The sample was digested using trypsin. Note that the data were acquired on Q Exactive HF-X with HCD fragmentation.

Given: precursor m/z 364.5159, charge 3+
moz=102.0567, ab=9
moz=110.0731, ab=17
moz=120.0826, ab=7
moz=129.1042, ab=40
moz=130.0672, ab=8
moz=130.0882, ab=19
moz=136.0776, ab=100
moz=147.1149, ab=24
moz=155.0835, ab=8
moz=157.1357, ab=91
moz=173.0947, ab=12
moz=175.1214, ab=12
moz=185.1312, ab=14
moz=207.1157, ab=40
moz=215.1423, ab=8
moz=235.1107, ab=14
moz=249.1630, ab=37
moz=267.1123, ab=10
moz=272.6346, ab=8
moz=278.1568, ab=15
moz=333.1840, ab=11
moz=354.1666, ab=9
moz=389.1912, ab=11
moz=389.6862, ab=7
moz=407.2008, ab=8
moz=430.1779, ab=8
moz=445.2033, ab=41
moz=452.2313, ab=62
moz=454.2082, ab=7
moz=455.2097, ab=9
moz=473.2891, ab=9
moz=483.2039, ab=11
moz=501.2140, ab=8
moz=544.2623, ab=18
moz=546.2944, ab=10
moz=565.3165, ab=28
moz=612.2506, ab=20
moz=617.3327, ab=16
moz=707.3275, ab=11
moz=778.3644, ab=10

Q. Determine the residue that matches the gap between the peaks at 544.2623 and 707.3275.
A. The residue mass of tyrosine (Y) is 163.0633, which matches the gap of 163.0652.

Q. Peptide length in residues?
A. It has 9 residues.

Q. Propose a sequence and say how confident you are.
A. AIEAYHEMK 99%

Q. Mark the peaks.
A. imm. E at 102.0567, imm. H at 110.0731, y1-H2O+ at 129.1042, y1-NH3+ at 130.0882, imm. Y at 136.0776, y1+ at 147.1149, a2+ at 157.1357, b2+ at 185.1312, AY-CO internal at 207.1157, AY internal at 235.1107, HE internal at 267.1123, y4++ at 272.6346, y2+ at 278.1568, y5++ at 354.1666, y3-H2O+ at 389.1912, y6++ at 389.6862, y3+ at 407.2008, YHE internal at 430.1779, y7-H2O++ at 445.2033, y7++ at 454.2082, EAYH internal at 501.2140, y4+ at 544.2623, y5+ at 707.3275, y6+ at 778.3644

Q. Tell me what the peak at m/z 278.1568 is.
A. For m/z 278.1568, the assignment is y2+: the last 2 residues (MK), charge 1+.